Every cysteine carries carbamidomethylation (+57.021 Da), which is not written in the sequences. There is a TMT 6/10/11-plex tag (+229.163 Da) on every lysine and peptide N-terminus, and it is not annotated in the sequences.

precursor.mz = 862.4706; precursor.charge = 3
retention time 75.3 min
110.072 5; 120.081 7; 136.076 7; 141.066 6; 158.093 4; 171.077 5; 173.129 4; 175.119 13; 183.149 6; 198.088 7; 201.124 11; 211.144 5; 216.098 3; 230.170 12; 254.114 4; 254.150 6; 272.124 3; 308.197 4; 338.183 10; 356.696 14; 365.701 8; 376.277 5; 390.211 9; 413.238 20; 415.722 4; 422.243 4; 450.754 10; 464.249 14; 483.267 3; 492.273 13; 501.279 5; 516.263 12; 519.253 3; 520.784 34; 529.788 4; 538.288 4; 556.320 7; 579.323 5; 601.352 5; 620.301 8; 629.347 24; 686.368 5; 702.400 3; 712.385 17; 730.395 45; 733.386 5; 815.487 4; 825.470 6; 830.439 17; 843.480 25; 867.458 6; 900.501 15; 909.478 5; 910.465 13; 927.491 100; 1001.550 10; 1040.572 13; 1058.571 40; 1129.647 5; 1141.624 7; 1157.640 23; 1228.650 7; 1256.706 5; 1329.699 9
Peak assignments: 175.119 y1; 390.211 y3; 519.253 y4; 620.301 y5; 733.386 y6; 830.439 y7; 415.722 y7++; 927.491 y8; 464.249 y8++; 1040.572 y9; 1141.624 y10; 1228.650 y11; 1329.699 y12; 516.263 b3; 629.347 b4; 730.395 b5; 843.480 b6; 900.501 b7; 1001.550 b8; 1058.571 b9; 1157.640 b10; 1256.706 b11; 158.093 y1-NH3; 909.478 y8-H2O; 910.465 y8-NH3; 712.385 b5-H2O; 825.470 b6-H2O; 601.352 a4; 702.400 a5; 815.487 a6; 1129.647 a10; 173.129 int. VT-CO; 183.149 int. LP-CO; 198.088 int. SQ-H2O; 201.124 int. VT; 211.144 int. LP; 216.098 int. SQ; 308.197 int. LPP; 538.288 int. PPLTE; 230.170 intact tag
Peptide call: DGNLTLGTGVVTSTLPPLTESQR
Posterior probability: 0.99
Modifications: only the fixed ones; Elemental formula: C108[13C]4H190N29[15N]O39; Neutral mass: 2584.390 Da; Order not shown by the fragments: D1-N3, S21-Q22

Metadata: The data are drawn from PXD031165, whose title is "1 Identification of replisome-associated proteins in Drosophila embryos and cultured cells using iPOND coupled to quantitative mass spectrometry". The biological material was derived from Drosophila melanogaster. iPOND (isolation of proteins on nascent DNA) coupled to TMT quantitative proteomics was used to identify replication fork-associated proteins in post-MZT Drosophila embryos and cultured S2 cells. EdU pulse-labelled samples were compared with thymidine chase controls across biological replicates multiplexed in one TMT experiment per system. Conditions of this sample: extract: iPOND streptavidin pull-down of EdU-labelled nascent chromatin; multiplexed conditions: EdU pulse and thymidine chase replicates. Digestion was done with trypsin. Spectra were acquired by HCD fragmentation.